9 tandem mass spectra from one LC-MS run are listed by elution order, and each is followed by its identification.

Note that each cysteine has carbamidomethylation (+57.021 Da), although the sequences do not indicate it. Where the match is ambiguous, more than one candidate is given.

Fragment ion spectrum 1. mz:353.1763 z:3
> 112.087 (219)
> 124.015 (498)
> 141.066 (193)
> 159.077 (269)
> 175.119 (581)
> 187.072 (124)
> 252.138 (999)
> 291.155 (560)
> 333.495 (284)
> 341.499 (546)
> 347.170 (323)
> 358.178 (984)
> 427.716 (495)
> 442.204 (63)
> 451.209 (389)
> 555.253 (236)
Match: GERPDRGDR (almost certain)
PTMs: none
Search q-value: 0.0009
Protein's organism: Pseudomonas putida
Residues whose order the peaks leave open: G1-E2, P4-D5, G7-D8
Fragment annotation:
| m/z | ion |
|---|---|
| 112.087 | imm. R-NH3 |
| 159.077 | a2 |
| 175.119 | y1 |
| 187.072 | b2 |
| 252.138 | y4(2+) |
| 291.155 | y7(3+) |
| 347.170 | y3 |
| 358.178 | y6(2+) |
| 427.716 | y7-NH3(2+) |
| 442.204 | b8(2+) |
| 555.253 | b5 |

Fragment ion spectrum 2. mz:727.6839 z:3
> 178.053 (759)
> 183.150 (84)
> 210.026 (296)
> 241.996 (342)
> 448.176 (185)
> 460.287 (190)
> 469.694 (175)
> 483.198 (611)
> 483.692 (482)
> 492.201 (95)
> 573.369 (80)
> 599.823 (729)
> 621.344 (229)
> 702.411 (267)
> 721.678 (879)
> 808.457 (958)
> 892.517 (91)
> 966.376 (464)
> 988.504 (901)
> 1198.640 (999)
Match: QGKEDCHGAPLGNDEIALTR (highly likely)
PTMs: only the fixed ones
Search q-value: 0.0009
Protein's organism: Pseudomonas putida
Residues whose order the peaks leave open: Q1-A9, P10-L11, G12-D14, A17-R20
Fragment annotation:
| m/z | ion |
|---|---|
| 460.287 | y4 |
| 483.198 | b9-H2O(2+) |
| 483.692 | b9-NH3(2+) |
| 492.201 | b9(2+) |
| 573.369 | y5 |
| 599.823 | y11(2+) |
| 702.411 | y6 |
| 721.678 | precursor-H2O(3+) |
| 966.376 | b9-NH3 |
| 988.504 | y9 |
| 1198.640 | y11 |

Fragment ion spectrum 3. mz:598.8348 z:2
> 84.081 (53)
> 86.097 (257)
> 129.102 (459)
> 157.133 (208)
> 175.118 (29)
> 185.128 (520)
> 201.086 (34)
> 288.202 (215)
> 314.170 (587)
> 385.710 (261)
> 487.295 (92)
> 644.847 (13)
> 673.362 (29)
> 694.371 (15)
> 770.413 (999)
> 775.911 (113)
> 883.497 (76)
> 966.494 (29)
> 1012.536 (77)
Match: LAELPADLQAR (almost certain)
PTMs: none
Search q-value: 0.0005
Protein's organism: Pseudomonas putida
Residues whose order the peaks leave open: L1-A2, A6-D7, L8-A10
Fragment annotation:
| m/z | ion |
|---|---|
| 86.097 | imm. L/I |
| 157.133 | a2 |
| 175.118 | y1 |
| 185.128 | b2 |
| 201.086 | AE internal |
| 314.170 | b3 |
| 385.710 | y7(2+) |
| 487.295 | y4 |
| 673.362 | y6 |
| 770.413 | y7 |
| 883.497 | y8 |
| 1012.536 | y9 |

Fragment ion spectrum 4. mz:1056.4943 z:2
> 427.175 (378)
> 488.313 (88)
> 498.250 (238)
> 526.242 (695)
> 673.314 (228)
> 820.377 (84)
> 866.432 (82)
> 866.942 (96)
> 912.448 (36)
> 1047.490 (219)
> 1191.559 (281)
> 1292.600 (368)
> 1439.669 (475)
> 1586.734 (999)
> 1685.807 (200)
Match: GMTHVFFTGSGSEGNDTVLR (highly likely)
PTMs: none
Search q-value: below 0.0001
Protein's organism: Pseudomonas putida
Residues whose order the peaks leave open: G1-H4, G9-S10, G11-D16, T17-R20
Fragment annotation:
| m/z | ion |
|---|---|
| 427.175 | b4 |
| 488.313 | y4 |
| 498.250 | a5 |
| 526.242 | b5 |
| 673.314 | b6 |
| 820.377 | b7 |
| 1047.490 | y10 |
| 1191.559 | y12 |
| 1292.600 | y13 |
| 1439.669 | y14 |
| 1586.734 | y15 |
| 1685.807 | y16 |

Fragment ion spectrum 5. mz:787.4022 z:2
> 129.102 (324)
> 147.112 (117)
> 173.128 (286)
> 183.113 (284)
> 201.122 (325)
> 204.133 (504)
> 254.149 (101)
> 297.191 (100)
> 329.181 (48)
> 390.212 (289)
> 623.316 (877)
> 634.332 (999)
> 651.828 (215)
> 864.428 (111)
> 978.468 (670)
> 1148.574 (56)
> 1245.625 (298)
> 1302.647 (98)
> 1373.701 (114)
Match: VTAGPGINTEPFWGK (almost certain)
PTMs: none
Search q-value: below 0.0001
Protein's organism: Pseudomonas putida
Residues whose order the peaks leave open: V1-T2, G6-I7, T9-E10, P11-F12
Fragment annotation:
| m/z | ion |
|---|---|
| 129.102 | y1-H2O |
| 147.112 | y1 |
| 173.128 | a2 |
| 183.113 | b2-H2O |
| 201.122 | b2 |
| 204.133 | y2 |
| 254.149 | b3-H2O |
| 329.181 | b4 |
| 390.212 | y3 |
| 623.316 | y11(2+) |
| 634.332 | y5 |
| 651.828 | y12(2+) |
| 864.428 | y7 |
| 978.468 | y8 |
| 1148.574 | y10 |
| 1245.625 | y11 |
| 1302.647 | y12 |
| 1373.701 | y13 |

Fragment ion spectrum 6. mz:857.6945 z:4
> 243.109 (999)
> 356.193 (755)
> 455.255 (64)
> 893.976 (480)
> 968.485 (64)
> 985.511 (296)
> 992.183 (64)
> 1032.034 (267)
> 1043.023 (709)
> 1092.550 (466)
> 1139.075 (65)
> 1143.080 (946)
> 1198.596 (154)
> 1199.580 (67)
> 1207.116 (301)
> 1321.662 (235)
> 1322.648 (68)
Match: NQLVALFTQQTVDSMSNVEAKEHLRQEALK (highly likely)
PTMs: none
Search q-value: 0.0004
Protein's organism: Pseudomonas putida
Residues whose order the peaks leave open: N1-Q2, V4-F7, T8-Q9, S14-K30
Fragment annotation:
| m/z | ion |
|---|---|
| 243.109 | b2 |
| 356.193 | b3 |
| 985.511 | y17(2+) |
| 1043.023 | y18(2+) |
| 1092.550 | y19(2+) |
| 1143.080 | y20(2+) |
| 1198.596 | y21-NH3(2+) |
| 1207.116 | y21(2+) |
| 1321.662 | y23(2+) |

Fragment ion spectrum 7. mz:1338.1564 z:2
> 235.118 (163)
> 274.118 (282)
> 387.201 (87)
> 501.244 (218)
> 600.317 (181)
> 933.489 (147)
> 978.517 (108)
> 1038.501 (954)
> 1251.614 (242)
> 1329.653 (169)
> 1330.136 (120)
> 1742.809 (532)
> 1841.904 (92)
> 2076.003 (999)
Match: SWLNVPHVTQFDSADITELEAFR (highly likely)
PTMs: none
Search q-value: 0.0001
Protein's organism: Pseudomonas putida
Residues whose order the peaks leave open: S1-W2, P6-H7, T9-D12, S13-D15, I16-R23
Fragment annotation:
| m/z | ion |
|---|---|
| 235.118 | PH internal |
| 274.118 | b2 |
| 387.201 | b3 |
| 501.244 | b4 |
| 600.317 | b5 |
| 933.489 | b8 |
| 978.517 | y8 |
| 1038.501 | y18(2+) |
| 1251.614 | y11 |
| 1329.653 | precursor-NH3(2+) |
| 1742.809 | y15 |
| 1841.904 | y16 |
| 2076.003 | y18 |

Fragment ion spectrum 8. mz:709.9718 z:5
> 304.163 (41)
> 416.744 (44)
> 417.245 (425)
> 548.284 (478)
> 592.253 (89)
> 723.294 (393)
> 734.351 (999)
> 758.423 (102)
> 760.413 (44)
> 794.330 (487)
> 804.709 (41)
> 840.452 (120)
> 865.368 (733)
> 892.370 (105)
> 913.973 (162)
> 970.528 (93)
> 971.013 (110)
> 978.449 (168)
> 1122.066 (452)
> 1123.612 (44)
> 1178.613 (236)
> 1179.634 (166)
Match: LLNQADRLAQQKGDQFISSELVLLAAMDENSK (highly likely)
PTMs: none
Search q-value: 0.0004
Protein's organism: Pseudomonas putida
Residues whose order the peaks leave open: L1-Q10, Q11-F16, I17-E20, V22-L23, D28-K32
Fragment annotation:
| m/z | ion |
|---|---|
| 592.253 | y5 |
| 723.294 | y6 |
| 794.330 | y7 |
| 865.368 | y8 |
| 913.973 | b16(2+) |
| 978.449 | y9 |
| 1122.066 | b20(2+) |
| 1123.612 | b10 |
| 1178.613 | b21(2+) |

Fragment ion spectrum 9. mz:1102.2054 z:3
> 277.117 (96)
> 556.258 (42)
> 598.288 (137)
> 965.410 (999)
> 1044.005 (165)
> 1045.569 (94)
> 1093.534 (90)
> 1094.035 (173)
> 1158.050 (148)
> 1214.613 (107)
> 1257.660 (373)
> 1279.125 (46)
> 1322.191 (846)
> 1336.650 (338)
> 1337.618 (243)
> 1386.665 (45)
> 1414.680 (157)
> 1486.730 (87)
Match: SLFEGVDELEVGMQFHASAPDGQMQIVTIR (highly likely)
PTMs: none
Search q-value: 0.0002
Protein's organism: Pseudomonas putida
Residues whose order the peaks leave open: S1-E4, G5-V6, G12-H16, A17-A19, P20-D21, G22-R30
Fragment annotation:
| m/z | ion |
|---|---|
| 1044.005 | y19(2+) |
| 1045.569 | y9 |
| 1093.534 | y20(2+) |
| 1094.035 | y20(2+) M+1 |
| 1158.050 | y21(2+) |
| 1214.613 | y22(2+) |
| 1257.660 | y11 |
| 1279.125 | y23(2+) |
| 1336.650 | y24(2+) |
| 1414.680 | y26(2+) |
| 1486.730 | y14 |

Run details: The analysed material came from Pseudomonas putida KT2440. Conditions of this sample: strain: PaW85 (KT2440 isogenic); material: whole cells; genotype: wild type; medium: M9 glucose + casamino acids; time: mid-log phase. Proteolysis was carried out with trypsin. The spectra were recorded on LTQ Orbitrap XL.